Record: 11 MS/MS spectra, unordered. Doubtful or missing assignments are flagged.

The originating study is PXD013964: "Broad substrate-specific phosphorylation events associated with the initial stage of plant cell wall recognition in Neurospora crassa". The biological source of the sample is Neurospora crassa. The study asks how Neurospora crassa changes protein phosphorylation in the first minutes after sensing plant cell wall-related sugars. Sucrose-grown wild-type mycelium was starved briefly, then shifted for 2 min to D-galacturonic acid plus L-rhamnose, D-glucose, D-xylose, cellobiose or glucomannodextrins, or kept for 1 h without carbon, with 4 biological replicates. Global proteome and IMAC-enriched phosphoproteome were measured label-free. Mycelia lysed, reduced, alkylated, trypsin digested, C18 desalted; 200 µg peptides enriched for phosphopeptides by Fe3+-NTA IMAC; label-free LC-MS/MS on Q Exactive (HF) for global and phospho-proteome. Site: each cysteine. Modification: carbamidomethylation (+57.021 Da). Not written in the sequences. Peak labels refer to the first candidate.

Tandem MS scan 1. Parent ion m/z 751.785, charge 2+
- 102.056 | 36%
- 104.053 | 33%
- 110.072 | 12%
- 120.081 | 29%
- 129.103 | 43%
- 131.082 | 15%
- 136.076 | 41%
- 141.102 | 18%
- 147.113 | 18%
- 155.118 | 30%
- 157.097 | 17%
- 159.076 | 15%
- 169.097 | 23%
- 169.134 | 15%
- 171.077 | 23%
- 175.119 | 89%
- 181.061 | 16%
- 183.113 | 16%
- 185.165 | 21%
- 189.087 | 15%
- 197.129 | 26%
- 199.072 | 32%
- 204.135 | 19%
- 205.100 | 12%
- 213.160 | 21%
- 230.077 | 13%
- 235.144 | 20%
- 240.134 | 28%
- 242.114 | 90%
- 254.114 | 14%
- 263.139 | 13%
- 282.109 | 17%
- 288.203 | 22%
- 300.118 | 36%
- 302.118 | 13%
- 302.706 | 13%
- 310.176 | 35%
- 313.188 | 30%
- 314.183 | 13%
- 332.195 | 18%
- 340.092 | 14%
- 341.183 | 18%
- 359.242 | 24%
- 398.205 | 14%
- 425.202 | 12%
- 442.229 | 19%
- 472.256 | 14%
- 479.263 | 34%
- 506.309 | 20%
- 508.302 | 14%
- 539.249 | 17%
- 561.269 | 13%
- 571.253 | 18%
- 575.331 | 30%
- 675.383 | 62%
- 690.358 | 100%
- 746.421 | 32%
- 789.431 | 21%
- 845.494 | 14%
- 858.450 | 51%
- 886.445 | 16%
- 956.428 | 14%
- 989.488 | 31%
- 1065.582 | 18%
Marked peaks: 102.056 [a1], 104.053 [M immonium], 120.081 [F immonium], 175.119 [y1], 189.087 [a2], 199.072 [b2-H2O], 288.203 [y2], 300.118 [b3-H2O], 332.195 [int(FAI)], 359.242 [y3], 506.309 [y4], 575.331 [y5-H3PO4], 690.358 [y6-H3PO4], 789.431 [y7-H3PO4], 956.428 [y8-H3PO4]
Assignment: ESTMS(+79.97)VDS(+79.97)FAIR
Probability correct: 85%
Could also be: EST(+79.97)MSVDS(+79.97)FAIR 10%
Same sequence; the site is what is uncertain.

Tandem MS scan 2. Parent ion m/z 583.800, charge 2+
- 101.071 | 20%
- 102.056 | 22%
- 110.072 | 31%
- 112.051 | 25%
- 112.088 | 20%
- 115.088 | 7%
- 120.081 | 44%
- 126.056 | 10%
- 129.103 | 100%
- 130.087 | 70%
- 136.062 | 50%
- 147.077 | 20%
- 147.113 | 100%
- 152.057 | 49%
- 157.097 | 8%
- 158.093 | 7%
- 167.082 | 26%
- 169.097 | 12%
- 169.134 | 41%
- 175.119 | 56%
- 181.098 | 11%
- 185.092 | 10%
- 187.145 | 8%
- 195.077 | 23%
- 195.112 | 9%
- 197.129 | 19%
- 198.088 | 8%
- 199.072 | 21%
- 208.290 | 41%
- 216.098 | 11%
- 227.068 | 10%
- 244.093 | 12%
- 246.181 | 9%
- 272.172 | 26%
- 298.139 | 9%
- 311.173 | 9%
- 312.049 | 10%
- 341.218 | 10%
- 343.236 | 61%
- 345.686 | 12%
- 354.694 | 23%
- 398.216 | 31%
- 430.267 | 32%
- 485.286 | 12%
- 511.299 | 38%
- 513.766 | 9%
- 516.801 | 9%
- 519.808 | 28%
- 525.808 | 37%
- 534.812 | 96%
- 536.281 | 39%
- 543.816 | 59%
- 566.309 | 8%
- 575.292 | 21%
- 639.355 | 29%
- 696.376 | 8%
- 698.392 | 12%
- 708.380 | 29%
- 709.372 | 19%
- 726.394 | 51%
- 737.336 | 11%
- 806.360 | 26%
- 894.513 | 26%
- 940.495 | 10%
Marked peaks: 101.071 [Q immonium], 112.088 [R-NH3 immonium], 129.103 [y1-H2O], 130.087 [y1-NH3], 147.113 [y1], 246.181 [y2], 343.236 [y3], 398.216 [b4-H3PO4], 430.267 [y4], 511.299 [b5-H3PO4], 534.812 [prec-H3PO4²⁺], 575.292 [prec-NH3²⁺], 639.355 [b6-H3PO4], 726.394 [b7-H3PO4], 737.336 [b6], 806.360 [b7-H2O]
Assignment: RAST(+79.97)IQSPVK
Probability correct: 50%
Could also be: RAS(+79.97)TIQSPVK 50%
Same sequence; the site is what is uncertain.

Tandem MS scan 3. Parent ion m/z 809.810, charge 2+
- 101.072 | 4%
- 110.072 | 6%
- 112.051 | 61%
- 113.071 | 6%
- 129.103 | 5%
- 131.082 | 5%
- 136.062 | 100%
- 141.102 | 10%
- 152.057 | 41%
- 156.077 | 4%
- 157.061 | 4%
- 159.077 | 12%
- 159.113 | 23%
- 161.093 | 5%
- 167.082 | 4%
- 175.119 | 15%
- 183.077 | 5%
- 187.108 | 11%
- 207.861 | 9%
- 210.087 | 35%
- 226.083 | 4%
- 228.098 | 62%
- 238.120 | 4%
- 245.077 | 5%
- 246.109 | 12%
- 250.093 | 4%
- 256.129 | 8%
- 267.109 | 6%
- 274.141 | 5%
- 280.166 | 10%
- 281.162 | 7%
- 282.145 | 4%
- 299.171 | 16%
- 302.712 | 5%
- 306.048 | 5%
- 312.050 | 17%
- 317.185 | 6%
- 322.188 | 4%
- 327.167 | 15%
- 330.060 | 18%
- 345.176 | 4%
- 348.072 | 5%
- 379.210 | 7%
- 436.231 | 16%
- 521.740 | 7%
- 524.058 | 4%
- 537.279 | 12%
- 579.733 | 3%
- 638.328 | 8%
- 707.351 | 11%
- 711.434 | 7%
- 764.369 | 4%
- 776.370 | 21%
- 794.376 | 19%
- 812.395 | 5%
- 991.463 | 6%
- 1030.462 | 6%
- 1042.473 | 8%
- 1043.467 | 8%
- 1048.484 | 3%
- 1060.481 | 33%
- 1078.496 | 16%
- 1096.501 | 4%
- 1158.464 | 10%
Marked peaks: 101.072 [Q immonium], 131.082 [a2], 159.077 [b2], 175.119 [y1], 228.098 [b3-H2O], 246.109 [b3], 256.129 [int(SSV-H2O)], 274.141 [int(SSV)], 317.185 [a4], 322.188 [y2], 327.167 [b4-H2O], 345.176 [b4], 379.210 [y3], 436.231 [y4], 537.279 [y5], 638.328 [y6], 707.351 [y7-H3PO4], 794.376 [y8-H3PO4]
Assignment: ASSVS(+79.97)SQSS(+79.97)TTGGFR
Probability correct: 35%
Could also be: ASSVS(+79.97)S(+79.97)QSSTTGGFR 20%; ASSVSS(+79.97)QSS(+79.97)TTGGFR 15%; ASSVS(+79.97)SQS(+79.97)STTGGFR 15%
Same sequence; the site is what is uncertain.

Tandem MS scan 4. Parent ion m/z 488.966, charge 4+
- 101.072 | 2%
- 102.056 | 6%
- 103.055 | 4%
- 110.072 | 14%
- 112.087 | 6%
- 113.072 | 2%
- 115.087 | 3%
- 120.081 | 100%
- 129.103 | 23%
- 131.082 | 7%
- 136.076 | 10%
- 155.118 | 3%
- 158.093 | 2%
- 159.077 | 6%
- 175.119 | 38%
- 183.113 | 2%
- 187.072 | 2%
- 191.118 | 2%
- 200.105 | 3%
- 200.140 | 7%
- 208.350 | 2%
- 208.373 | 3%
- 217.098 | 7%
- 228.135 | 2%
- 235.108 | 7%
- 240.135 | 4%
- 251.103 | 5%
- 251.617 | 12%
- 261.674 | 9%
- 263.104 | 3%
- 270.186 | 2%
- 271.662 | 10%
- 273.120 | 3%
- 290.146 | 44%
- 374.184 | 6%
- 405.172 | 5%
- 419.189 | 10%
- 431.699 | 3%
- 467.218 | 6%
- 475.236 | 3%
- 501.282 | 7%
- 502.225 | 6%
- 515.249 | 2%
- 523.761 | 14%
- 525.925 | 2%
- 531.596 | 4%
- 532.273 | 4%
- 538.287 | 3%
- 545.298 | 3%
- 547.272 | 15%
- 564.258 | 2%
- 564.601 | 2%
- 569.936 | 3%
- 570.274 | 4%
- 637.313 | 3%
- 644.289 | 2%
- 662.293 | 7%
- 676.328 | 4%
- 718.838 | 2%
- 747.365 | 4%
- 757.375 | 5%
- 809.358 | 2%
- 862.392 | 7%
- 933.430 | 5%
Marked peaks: none
Assignment: not identified

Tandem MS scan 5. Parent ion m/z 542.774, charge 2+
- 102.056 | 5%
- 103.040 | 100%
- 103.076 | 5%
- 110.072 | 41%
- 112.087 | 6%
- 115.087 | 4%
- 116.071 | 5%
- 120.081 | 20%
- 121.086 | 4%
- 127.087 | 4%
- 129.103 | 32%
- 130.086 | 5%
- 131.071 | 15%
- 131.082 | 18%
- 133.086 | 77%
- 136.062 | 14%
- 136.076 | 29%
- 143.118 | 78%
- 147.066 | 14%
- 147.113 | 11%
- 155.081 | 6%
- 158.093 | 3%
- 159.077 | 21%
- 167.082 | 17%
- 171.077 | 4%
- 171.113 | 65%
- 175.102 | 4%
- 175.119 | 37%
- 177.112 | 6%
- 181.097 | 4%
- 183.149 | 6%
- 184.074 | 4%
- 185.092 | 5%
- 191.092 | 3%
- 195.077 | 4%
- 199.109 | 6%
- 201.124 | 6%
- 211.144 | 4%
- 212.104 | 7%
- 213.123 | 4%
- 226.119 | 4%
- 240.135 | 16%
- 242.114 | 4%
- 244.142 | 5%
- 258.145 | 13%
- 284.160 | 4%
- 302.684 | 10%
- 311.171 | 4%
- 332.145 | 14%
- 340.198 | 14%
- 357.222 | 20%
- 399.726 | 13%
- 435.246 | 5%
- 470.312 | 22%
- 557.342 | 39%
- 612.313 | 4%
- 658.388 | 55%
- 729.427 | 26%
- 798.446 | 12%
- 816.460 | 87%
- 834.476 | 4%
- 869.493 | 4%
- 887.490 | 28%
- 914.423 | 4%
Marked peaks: 112.087 [R-NH3 immonium], 131.082 [int(AS-CO)], 143.118 [a2], 158.093 [y1-NH3], 159.077 [int(AS)], 171.113 [b2], 175.119 [y1], 201.124 [int(SL)], 240.135 [b3-H2O], 244.142 [y2-H3PO4], 258.145 [b3], 311.171 [b4-H2O], 357.222 [y3-H3PO4], 470.312 [y4-H3PO4], 557.342 [y5-H3PO4], 612.313 [b7-H2O], 658.388 [y6-H3PO4], 729.427 [y7-H3PO4], 816.460 [y8-H3PO4], 887.490 [y9-H3PO4], 914.423 [y8]
Assignment: VASATSLLS(+79.97)R
Probability correct: 98%

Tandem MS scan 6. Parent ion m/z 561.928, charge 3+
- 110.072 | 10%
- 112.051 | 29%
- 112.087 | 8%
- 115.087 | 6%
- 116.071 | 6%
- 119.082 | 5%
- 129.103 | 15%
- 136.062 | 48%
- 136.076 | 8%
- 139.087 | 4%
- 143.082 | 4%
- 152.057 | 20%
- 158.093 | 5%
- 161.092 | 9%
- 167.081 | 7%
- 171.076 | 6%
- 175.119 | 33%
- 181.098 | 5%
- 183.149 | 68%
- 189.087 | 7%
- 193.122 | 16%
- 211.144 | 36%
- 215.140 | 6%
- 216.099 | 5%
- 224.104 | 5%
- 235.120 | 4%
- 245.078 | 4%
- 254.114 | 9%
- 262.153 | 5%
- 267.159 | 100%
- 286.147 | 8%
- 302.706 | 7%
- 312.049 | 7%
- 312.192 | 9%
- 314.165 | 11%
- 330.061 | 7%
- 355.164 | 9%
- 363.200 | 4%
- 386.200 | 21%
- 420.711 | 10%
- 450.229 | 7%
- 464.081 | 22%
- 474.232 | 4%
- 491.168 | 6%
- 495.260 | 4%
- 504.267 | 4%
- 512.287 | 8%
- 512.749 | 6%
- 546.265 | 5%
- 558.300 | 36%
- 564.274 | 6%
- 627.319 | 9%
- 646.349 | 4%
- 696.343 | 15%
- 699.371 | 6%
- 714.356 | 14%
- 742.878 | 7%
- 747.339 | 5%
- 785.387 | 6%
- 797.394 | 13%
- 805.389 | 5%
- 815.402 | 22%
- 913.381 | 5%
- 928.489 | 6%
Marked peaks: none
Assignment: none found

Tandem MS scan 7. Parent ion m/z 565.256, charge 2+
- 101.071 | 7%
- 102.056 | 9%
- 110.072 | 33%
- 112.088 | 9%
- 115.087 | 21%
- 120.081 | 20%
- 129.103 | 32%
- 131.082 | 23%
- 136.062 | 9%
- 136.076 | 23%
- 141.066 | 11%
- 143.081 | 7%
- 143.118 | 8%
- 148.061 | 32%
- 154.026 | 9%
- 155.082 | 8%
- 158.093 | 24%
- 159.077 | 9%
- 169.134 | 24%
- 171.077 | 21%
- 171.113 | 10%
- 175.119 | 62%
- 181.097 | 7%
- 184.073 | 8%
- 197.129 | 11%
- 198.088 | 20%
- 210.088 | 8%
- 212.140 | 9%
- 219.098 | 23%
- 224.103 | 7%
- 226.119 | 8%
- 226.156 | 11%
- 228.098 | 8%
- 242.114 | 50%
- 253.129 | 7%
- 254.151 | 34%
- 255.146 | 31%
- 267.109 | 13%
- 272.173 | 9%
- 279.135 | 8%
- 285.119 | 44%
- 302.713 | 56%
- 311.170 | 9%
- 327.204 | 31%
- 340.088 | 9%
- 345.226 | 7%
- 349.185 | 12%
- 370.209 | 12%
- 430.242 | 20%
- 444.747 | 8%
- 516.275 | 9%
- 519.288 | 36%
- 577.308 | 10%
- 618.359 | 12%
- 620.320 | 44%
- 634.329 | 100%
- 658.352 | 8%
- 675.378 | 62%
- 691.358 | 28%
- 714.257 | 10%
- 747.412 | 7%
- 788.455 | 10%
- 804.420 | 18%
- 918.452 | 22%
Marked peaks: 112.088 [R-NH3 immonium], 120.081 [F immonium], 158.093 [y1-NH3], 175.119 [y1], 228.098 [b3-H3PO4], 255.146 [y2-NH3], 272.173 [y2], 285.119 [b4-H3PO4], 430.242 [y4], 516.275 [prec-H3PO4²⁺], 577.308 [y5], 634.329 [y6], 747.412 [y7], 804.420 [y8]
Assignment: SGT(+79.97)GIGFSAPR
Probability correct: 60%
Could also be: S(+79.97)GTGIGFSAPR 40%
Same sequence; the site is what is uncertain.

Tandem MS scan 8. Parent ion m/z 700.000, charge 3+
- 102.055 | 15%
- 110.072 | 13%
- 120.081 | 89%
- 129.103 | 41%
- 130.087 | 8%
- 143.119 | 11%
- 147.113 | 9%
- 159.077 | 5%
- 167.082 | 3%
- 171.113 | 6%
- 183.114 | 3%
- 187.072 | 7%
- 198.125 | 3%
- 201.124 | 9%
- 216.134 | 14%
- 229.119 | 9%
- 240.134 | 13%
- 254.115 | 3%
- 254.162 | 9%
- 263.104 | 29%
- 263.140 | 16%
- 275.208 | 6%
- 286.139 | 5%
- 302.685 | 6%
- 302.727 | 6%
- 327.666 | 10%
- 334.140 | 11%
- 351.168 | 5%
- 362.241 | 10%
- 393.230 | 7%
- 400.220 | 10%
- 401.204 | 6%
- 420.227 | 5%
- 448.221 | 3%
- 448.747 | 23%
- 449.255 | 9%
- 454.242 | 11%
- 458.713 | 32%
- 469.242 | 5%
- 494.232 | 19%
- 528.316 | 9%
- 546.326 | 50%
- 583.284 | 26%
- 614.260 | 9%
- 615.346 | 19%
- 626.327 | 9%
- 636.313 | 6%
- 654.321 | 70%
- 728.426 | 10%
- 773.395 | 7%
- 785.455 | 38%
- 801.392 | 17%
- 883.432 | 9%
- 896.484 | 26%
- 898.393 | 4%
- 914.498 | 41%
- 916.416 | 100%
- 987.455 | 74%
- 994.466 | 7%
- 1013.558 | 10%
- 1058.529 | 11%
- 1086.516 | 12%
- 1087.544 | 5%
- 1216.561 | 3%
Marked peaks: 102.055 [E immonium], 120.081 [F immonium], 129.103 [y1-H2O], 130.087 [y1-NH3], 143.119 [int(AV-CO)], 147.113 [y1], 159.077 [int(DA-CO)], 171.113 [int(AV)], 187.072 [int(DA)], 201.124 [int(VE-CO)], 216.134 [y4-H2O²⁺], 229.119 [int(VE)], 254.162 [b2], 263.104 [int(FD)], 275.208 [y2], 286.139 [int(DAV)], 327.666 [b6²⁺], 334.140 [int(AFD)], 362.241 [y3], 393.230 [y8-H3PO4²⁺], 400.220 [int(PSSK)], 401.204 [b7²⁺], 454.242 [b4], 458.713 [b8²⁺], 494.232 [b9²⁺], 528.316 [y5-H2O], 546.326 [y5], 583.284 [b5], 615.346 [y6-H3PO4], 626.327 [a6], 636.313 [b6-H2O], 654.321 [b6], 728.426 [y7-H3PO4], 773.395 [a7], 785.455 [y8-H3PO4], 801.392 [b7], 883.432 [y8], 914.498 [y9-H3PO4], 916.416 [b8], 987.455 [b9], 994.466 [y9-H2O], 1013.558 [y10-H3PO4], 1058.529 [a10], 1086.516 [b10]
Assignment: RPAEEAFDAVEGLS(+79.97)PSSKK
Probability correct: 99%

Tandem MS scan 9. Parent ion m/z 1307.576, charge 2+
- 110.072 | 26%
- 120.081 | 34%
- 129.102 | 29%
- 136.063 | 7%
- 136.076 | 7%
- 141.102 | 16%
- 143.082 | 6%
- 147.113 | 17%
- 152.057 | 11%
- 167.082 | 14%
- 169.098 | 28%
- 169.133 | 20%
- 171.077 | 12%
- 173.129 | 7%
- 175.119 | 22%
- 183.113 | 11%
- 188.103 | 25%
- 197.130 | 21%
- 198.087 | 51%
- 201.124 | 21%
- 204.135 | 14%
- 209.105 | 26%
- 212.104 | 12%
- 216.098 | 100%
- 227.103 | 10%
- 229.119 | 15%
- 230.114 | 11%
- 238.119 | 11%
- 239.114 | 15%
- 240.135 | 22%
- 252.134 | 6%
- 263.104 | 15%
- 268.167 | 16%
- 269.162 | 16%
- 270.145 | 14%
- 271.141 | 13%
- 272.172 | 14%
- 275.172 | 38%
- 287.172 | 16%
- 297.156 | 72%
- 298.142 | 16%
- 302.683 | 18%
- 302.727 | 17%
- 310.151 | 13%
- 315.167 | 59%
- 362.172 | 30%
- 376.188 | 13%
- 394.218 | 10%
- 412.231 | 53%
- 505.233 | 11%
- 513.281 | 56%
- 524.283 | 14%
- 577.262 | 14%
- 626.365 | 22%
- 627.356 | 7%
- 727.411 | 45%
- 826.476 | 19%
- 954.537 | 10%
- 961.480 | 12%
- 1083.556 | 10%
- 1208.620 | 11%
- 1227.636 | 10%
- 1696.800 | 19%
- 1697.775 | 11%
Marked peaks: 110.072 [H immonium], 120.081 [F immonium], 129.102 [y1-H2O], 147.113 [y1], 173.129 [int(TV-CO)], 183.113 [int(TV-H2O)], 188.103 [a2], 198.087 [b2-H2O], 201.124 [int(TV)], 204.135 [y2], 209.105 [int(HA)], 216.098 [b2], 229.119 [int(DL)], 239.114 [int(TH)], 263.104 [int(FD)], 275.172 [y3], 287.172 [a3], 297.156 [b3-H2O], 298.142 [b3-NH3], 310.151 [int(THA)], 315.167 [b3], 362.172 [int(VFD)], 376.188 [int(FDL)], 394.218 [y4-H2O], 412.231 [y4], 505.233 [int(FDLE)], 513.281 [y5], 577.262 [b5], 626.365 [y6], 727.411 [y7], 826.476 [y8], 954.537 [y9]
Assignment: NTVFDLEGS(+79.97)DDEQEQVTLTHAGK selected as M+1
Probability correct: 99%

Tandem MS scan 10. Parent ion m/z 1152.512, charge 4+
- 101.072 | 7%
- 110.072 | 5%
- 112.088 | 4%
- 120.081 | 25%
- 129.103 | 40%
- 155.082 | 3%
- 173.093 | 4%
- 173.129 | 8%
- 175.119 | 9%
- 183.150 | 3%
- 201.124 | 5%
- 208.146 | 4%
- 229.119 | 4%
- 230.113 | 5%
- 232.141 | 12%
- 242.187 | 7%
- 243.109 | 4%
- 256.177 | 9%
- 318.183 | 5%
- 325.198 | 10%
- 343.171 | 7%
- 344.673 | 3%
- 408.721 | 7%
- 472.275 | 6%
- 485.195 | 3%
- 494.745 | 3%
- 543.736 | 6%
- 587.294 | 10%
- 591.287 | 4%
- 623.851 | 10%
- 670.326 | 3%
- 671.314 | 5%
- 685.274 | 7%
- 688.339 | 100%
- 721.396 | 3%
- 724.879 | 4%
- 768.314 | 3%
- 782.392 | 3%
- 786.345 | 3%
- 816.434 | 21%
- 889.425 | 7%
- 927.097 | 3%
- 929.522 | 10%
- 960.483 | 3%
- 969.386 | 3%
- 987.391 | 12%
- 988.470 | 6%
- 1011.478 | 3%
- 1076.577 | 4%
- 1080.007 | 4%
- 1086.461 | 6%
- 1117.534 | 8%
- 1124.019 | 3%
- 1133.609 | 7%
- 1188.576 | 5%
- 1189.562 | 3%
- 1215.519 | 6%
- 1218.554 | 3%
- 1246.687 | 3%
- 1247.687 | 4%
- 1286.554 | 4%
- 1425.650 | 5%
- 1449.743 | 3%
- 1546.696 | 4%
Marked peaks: none
Assignment: no peptide assigned

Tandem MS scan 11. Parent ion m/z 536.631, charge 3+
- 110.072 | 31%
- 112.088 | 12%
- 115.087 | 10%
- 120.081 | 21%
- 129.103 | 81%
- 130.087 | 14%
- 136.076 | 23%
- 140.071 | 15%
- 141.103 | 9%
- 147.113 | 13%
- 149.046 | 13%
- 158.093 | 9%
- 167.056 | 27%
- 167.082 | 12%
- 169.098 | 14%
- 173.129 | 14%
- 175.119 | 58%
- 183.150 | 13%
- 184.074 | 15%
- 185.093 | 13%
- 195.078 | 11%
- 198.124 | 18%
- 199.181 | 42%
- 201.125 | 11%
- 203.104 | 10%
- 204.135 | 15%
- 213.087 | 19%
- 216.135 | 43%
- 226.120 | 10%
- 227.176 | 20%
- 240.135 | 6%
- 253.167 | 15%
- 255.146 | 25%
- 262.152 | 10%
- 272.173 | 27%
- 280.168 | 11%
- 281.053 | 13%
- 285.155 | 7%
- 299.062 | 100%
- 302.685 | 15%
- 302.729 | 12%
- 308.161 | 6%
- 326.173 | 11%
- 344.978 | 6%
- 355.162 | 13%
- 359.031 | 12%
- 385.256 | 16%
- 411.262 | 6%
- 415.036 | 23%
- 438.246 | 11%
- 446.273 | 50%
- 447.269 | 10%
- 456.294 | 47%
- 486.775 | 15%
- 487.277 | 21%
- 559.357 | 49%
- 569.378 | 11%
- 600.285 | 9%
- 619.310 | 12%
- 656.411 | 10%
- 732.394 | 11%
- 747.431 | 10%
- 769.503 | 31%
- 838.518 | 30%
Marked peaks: none
Assignment: unassigned